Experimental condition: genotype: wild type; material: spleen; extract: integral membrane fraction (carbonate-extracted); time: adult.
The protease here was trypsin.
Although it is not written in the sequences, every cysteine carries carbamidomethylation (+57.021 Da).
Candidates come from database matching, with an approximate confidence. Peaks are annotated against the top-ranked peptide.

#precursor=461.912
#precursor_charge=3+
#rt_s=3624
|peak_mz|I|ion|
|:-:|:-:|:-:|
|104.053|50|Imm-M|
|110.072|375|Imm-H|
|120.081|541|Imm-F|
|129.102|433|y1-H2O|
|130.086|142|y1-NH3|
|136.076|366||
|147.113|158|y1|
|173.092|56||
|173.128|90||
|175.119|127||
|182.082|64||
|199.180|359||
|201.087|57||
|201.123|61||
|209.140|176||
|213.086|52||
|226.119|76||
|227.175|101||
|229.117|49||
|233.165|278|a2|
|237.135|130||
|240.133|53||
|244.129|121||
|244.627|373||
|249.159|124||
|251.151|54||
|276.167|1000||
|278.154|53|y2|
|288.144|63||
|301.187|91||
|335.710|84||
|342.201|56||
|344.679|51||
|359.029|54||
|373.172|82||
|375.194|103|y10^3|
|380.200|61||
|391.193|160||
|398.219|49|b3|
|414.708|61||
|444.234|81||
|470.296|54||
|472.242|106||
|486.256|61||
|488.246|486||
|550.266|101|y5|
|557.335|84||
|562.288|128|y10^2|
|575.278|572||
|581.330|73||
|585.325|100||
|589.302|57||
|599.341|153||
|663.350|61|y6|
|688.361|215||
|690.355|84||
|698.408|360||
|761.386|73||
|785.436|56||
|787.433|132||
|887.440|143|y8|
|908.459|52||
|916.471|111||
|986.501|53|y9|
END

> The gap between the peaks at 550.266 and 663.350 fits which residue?
The gap comes to 113.084. The residue that fits is leucine or isoleucine (L/I), residue mass 113.084.

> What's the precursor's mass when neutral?
It comes to 1382.714 Da, via (m/z − 1.00728) × 3.

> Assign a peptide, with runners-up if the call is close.
FIHVSHLNASMK [0.99]
Likely co-fragmented peptide: LIDKEVISPDTR (3+), giving y1 175.119, b2 227.175, y2 276.167, b3 342.201, y3 391.193, b4 470.296, y4 488.246, y5 575.278, b5 599.341, y6 688.361, b6 698.408, y7 787.433, y8 916.471